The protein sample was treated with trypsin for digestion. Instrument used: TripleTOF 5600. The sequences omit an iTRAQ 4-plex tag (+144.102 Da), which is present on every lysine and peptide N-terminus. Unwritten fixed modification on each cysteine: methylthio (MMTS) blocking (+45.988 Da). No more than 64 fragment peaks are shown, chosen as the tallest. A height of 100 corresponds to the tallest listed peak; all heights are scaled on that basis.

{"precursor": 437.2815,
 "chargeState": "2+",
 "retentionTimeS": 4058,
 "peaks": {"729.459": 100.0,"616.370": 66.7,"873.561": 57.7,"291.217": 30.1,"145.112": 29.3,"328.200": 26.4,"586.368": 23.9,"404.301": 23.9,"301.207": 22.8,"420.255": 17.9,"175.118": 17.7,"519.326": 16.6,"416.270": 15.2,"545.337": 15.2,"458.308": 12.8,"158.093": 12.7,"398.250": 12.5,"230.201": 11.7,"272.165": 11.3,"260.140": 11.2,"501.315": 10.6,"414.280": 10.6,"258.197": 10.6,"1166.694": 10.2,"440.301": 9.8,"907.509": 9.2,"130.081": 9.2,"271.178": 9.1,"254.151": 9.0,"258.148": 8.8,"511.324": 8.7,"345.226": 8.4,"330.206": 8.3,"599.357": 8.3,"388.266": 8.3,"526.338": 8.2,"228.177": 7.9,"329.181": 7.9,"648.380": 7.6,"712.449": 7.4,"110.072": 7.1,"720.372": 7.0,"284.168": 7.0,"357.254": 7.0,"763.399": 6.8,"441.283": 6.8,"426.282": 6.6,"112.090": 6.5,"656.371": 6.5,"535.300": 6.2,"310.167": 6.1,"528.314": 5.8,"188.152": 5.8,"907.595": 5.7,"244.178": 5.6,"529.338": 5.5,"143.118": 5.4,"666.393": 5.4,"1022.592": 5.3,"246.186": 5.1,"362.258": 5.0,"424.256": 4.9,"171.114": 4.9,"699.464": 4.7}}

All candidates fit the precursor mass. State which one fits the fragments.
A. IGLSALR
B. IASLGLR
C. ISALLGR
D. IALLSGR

B

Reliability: high, 99%
Annotation:
y1-NH3 158.093
y1 175.118
a1 230.201
b1 258.197
y2-NH3 271.178
y3-NH3 328.200
internal ASLG 329.181
y3 345.226
a3 388.266
b3-H2O 398.250
b3 416.270
y4-H2O 440.301
y4-NH3 441.283
y4 458.308
y5-NH3 528.314
b4 529.338
y5 545.337
b5 586.368
y6-NH3 599.357
y6 616.370
b6 699.464
parent 873.561